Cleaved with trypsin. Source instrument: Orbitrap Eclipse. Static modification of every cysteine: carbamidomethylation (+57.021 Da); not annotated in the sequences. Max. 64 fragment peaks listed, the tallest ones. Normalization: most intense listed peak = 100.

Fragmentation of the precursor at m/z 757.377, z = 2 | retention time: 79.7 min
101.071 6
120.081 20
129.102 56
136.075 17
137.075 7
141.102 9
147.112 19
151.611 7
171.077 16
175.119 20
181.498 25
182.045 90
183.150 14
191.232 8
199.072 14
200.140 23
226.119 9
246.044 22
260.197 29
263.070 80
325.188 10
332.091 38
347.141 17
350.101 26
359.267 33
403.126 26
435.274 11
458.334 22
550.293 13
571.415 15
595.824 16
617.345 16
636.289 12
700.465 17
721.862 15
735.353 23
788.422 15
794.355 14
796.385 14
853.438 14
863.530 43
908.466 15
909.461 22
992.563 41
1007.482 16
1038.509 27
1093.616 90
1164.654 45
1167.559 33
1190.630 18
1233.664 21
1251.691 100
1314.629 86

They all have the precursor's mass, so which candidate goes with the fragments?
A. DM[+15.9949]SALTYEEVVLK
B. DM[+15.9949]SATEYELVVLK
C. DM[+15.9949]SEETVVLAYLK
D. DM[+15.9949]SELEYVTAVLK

Answer: B (DM[+15.9949]SATEYELVVLK). The counts of b and y ions that match are 9 for A, 13 for B, 6 for C and 7 for D.

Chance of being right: 99%
Peak identities:
129.102  y1-H2O
136.075  imm(Y)
147.112  y1
199.072  b2-CH4SO
260.197  y2
263.070  b2
332.091  b3-H2O
350.101  b3
359.267  y3
403.126  b4-H2O
458.334  y4
571.415  y5
617.345  y11-H2O^2
700.465  y6
863.530  y7
992.563  y8
1093.616  y9
1164.654  y10
1233.664  y11-H2O
1251.691  y11